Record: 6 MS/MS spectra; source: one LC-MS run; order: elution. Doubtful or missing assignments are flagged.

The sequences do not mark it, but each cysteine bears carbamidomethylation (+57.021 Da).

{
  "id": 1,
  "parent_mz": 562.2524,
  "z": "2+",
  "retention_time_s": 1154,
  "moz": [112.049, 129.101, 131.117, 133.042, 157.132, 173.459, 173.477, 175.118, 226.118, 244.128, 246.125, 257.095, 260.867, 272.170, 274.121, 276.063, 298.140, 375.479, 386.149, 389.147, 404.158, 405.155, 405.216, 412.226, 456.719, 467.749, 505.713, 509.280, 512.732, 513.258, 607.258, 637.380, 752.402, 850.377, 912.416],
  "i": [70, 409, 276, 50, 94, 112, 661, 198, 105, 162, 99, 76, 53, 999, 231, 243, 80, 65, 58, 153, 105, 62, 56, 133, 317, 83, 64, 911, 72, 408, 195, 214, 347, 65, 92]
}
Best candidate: LCDKPAS[+79.9663]PR
Estimated confidence: secure
Lower-ranked matches: none found
Mods: phosphorylation on S7
Calculated monoisotopic mass: 1122.4893 Da
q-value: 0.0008
Order taken from the database: L1-C2, P5-S7
What each peak is: imm. C(cam) at 133.04, y1 at 175.12, int(DK) at 244.13, a2 at 246.13, y2 at 272.17, b2 at 274.12, int(CD) at 276.06, b3 at 389.15, int(CDK) at 404.16, y4-H3PO4 at 412.23, y8-H3PO4++ at 456.72, y5-H3PO4 at 509.28, parent-H3PO4++ at 513.26, y5 at 607.26, y6-H3PO4 at 637.38, y7-H3PO4 at 752.40, y7 at 850.38

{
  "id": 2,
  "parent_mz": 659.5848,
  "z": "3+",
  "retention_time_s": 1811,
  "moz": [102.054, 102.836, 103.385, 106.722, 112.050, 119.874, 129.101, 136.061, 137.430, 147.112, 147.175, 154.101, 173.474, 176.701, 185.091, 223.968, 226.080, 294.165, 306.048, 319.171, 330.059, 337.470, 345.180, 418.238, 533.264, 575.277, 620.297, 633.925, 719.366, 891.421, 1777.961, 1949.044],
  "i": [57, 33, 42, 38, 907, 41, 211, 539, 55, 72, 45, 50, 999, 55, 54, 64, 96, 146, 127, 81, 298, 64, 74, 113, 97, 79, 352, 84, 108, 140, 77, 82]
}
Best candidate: RHS[+79.9663]T[+79.9663]EGEEGDVSDVGSR
Estimated confidence: probable
Lower-ranked matches: none found
Mods: phosphorylation on S3 and phosphorylation on T4
Calculated monoisotopic mass: 1975.7310 Da
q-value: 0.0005
Order taken from the database: R1-H2, S3-E8, G9-D10, G15-R17
What each peak is: imm. E at 102.05, b2 at 294.17, y3 at 319.17, y4 at 418.24, y5 at 533.26, y6 at 620.30, y7 at 719.37, y9 at 891.42

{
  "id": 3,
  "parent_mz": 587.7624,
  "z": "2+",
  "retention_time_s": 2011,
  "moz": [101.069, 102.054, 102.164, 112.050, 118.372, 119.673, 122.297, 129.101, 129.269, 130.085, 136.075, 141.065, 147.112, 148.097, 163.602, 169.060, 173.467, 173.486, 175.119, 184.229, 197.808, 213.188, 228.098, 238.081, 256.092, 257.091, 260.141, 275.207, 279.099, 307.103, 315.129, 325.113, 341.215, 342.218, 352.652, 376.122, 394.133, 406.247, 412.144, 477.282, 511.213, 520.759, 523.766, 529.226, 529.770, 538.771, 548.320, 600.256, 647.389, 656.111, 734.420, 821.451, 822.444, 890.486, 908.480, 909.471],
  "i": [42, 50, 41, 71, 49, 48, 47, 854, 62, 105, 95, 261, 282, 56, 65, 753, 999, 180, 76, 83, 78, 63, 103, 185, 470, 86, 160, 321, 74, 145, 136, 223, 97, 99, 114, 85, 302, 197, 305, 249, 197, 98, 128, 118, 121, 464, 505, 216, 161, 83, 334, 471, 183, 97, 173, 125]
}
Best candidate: [+42.0106]-S[+79.9663]GSSSVAAMKK
Estimated confidence: probable
Lower-ranked matches: [+42.0106]-SGS[+79.9663]SSVAAMKK (outside chance)
Too few site-determining ions to place the modification firmly.
Mods: acetylation on the N-terminus and phosphorylation on S1
Calculated monoisotopic mass: 1173.5101 Da
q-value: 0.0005
Order taken from the database: S1-G2
What each peak is (best match): y1-H2O at 129.10, y1-NH3 at 130.09, y1 at 147.11, b2-H3PO4 at 169.06, b3-H3PO4 at 256.09, int(MK) at 260.14, y2 at 275.21, y3 at 406.25, y4 at 477.28, b6-H3PO4 at 529.23, parent-H3PO4++ at 538.77, y5 at 548.32, b7-H3PO4 at 600.26, y6 at 647.39, y7 at 734.42, y8 at 821.45, y9 at 908.48

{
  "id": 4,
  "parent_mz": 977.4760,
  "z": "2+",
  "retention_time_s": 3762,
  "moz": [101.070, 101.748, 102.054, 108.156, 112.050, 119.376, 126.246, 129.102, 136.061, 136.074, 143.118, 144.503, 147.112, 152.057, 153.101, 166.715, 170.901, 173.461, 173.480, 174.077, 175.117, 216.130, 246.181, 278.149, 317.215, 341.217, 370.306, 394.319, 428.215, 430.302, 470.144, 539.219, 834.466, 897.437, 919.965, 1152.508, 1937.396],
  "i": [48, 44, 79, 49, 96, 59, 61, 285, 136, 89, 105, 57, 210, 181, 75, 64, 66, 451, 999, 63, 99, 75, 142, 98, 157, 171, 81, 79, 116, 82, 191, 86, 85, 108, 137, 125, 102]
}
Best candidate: KETS[+79.9663]PESSLIQDEIAVK
Estimated confidence: uncertain
Lower-ranked matches: KETSPESS[+79.9663]LIQDEIAVK (outside chance); KETSPES[+79.9663]SLIQDEIAVK (outside chance); KET[+79.9663]SPESSLIQDEIAVK (outside chance)
Too few site-determining ions to place the modification firmly.
What each peak is (best match): imm. Q at 101.07, imm. E at 102.05, y1-H2O at 129.10, y1 at 147.11, y2 at 246.18, y3 at 317.22, b4-H3PO4 at 428.22, y4 at 430.30, b10 at 1152.51

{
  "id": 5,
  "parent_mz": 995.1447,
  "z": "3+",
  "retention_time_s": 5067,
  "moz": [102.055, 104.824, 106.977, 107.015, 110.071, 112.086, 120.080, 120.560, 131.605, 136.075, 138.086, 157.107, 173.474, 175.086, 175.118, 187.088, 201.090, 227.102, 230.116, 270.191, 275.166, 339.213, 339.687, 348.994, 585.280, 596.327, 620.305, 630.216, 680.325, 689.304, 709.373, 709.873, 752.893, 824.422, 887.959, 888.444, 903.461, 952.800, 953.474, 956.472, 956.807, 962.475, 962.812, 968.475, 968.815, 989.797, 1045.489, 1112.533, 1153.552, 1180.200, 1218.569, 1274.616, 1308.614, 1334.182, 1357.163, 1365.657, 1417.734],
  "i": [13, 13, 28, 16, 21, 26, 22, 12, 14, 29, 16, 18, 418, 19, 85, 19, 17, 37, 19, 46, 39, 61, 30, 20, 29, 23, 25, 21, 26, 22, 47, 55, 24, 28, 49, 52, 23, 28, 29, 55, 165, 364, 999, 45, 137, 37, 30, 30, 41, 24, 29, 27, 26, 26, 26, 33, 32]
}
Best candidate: RLS[+79.9663]LESEGAGEGAAASPELSALEEAFRR
Estimated confidence: favoured
Lower-ranked matches: RLSLES[+79.9663]EGAGEGAAASPELSALEEAFRR (outside chance)
Too few site-determining ions to place the modification firmly.
What each peak is (best match): imm. E at 102.06, imm. R-NH3 at 112.09, imm. F at 120.08, y1-H2O at 157.11, y1 at 175.12, b2 at 270.19, y4++ at 275.17, b3-H3PO4 at 339.21, y5++ at 339.69, y10++ at 596.33, b13-H3PO4++ at 620.31, y12++ at 709.37, y12++ 13C at 709.87, y13++ at 752.89, y17++ at 887.96, y7-NH3 at 903.46, parent-H3PO4+++ at 962.48, parent-H3PO4+++ 13C at 962.81, y26-H3PO4++ at 1308.61, y12 at 1417.73

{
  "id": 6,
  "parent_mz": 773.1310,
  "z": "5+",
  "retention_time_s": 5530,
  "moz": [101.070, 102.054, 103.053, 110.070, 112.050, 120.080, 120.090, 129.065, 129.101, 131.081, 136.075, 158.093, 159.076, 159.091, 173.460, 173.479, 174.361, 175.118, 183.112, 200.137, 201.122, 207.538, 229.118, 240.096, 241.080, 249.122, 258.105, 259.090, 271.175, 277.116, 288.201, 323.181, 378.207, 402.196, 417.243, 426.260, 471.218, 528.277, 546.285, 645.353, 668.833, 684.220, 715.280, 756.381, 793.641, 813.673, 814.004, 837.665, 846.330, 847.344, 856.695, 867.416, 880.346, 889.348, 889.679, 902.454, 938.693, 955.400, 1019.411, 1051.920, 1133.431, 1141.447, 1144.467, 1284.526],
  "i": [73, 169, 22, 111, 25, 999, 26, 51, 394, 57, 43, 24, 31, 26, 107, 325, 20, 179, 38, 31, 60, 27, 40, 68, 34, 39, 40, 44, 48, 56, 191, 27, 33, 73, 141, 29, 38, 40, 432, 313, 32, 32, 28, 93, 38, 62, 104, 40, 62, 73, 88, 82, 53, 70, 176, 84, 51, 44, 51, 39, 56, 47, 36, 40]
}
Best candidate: SAKDS[+79.9663]DDEEEVVHVDRDHFMDEFFEQVEEIR
Estimated confidence: probable
Lower-ranked matches: none found
Mods: phosphorylation on S5
Calculated monoisotopic mass: 3860.6149 Da
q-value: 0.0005
Order taken from the database: S1-A2, K3-D4, S5-D6, D7-H18, F19-D21, E25-Q26
What each peak is: imm. Q at 101.07, imm. E at 102.05, imm. H at 110.07, imm. F at 120.08, a2 at 131.08, y1-NH3 at 158.09, b2 at 159.08, y1 at 175.12, int(AK) at 200.14, int(EV-CO) at 201.12, int(EV) at 229.12, int(EQ-H2O) at 240.10, int(EE-H2O) at 241.08, int(EF-CO) at 249.12, int(EQ) at 258.11, int(EE) at 259.09, y2-NH3 at 271.18, int(EF) at 277.12, y2 at 288.20, y5++ at 323.18, y6-H2O++ at 378.21, b4 at 402.20, y3 at 417.24, b5-H3PO4 at 471.22, y4-H2O at 528.28, y4 at 546.29, y5 at 645.35, b6 at 684.22, b18+++ at 715.28, y6-NH3 at 756.38, b21+++ at 846.33, b22+++ at 889.35, b22+++ 13C at 889.68, y7 at 902.45, b22-H3PO4++ at 1284.53

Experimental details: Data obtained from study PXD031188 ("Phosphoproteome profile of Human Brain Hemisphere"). Sampled organism(s): Homo sapiens. Sample details: material: brain, frontal cortex; hemisphere: left; extract: TiO2 phosphopeptide enrichment. Protein cleavage by trypsin. Note that the data were acquired on Orbitrap Fusion with HCD fragmentation.